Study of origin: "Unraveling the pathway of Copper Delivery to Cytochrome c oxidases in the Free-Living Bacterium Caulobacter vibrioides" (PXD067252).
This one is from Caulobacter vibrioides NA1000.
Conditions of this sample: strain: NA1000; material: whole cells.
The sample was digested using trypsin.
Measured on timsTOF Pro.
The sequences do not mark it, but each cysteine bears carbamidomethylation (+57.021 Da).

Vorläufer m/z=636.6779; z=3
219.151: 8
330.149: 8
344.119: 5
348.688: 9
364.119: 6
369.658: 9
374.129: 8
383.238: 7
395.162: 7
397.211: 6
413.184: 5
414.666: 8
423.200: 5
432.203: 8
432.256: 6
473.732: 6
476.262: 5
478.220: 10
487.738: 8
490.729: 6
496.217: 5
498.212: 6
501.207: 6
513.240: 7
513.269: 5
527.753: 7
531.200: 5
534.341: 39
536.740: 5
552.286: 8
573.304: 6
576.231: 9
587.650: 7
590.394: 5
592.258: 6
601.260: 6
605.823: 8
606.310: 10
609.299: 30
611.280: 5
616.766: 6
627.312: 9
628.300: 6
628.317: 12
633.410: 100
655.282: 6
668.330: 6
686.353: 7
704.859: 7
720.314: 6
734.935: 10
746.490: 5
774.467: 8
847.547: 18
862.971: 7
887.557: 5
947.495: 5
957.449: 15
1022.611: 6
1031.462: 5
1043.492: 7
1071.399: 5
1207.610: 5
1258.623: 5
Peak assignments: 534.341 = y_4 | 633.410 = y_5 | 746.490 = y_6 | 847.547 = y_7 | 627.312 = b_6 | 609.299 = b_6-H2O | 1043.492 = b_10-H2O | 611.280 = internal PNNSTP
Match: LPNNSTPYSSTIVFLVR - 90%
Modifications: none
Chemical formula: C87H138N22O26
Precursor mass error: -1.8 ppm
Matched intensity: 36%
Bond coverage: 5 of 16
Source protein: ABC-type sulfate transport system, periplasmic component (CCNA_00288, A0A0H3C475)
Location: 125-141
Species: Caulobacter vibrioides
Observed mass: 1907.012 Da